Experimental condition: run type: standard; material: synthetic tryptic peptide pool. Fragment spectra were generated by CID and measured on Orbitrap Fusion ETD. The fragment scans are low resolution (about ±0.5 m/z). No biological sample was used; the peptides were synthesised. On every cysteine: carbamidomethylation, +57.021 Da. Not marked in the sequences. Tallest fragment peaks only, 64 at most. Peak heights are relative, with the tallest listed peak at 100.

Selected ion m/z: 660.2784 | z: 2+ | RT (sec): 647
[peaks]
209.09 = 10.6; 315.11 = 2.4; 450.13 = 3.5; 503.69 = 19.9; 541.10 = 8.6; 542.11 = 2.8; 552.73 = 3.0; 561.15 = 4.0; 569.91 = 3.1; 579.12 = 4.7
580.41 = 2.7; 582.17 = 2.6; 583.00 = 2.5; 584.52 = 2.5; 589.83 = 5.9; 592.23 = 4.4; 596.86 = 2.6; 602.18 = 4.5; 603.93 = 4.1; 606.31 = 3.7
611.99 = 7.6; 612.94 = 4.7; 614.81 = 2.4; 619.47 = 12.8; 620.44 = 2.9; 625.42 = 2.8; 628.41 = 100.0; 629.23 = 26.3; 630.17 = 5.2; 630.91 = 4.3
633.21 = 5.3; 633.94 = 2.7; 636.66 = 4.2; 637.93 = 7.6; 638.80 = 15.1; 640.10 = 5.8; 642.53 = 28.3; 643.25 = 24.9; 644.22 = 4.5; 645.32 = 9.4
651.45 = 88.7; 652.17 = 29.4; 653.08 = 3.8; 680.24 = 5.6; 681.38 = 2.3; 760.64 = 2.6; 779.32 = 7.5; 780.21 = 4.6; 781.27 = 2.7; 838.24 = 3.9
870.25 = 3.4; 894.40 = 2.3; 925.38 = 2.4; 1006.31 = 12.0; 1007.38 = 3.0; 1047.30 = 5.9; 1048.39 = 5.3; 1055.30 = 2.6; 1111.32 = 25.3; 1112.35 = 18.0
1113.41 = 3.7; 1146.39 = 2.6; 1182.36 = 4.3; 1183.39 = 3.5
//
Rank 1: HAGCDVTEM(ox)QR (0.99)
Modifications: oxidation on M9
Chemical formula: C50H82N18O20S2
Precursor error: +2.1 ppm
Intensity explained: 38%
Bond coverage: 7 of 10
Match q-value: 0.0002
Residues the ladder does not order: G3-C4, M9-R11
Annotation: b2 209.09; y3 450.13; b5 541.10; b5 isotope 542.11; y4-H2O 561.15; y4 579.12; b6 640.10; precursor-H2O^2+ 651.45; precursor-NH3^2+ 652.17; y5 680.24; y5 isotope 681.38; y6 779.32; y6 isotope 780.21; b8 870.25; y7 894.40; y9 1111.32; y9 isotope 1112.35; y10 1182.36; y10 isotope 1183.39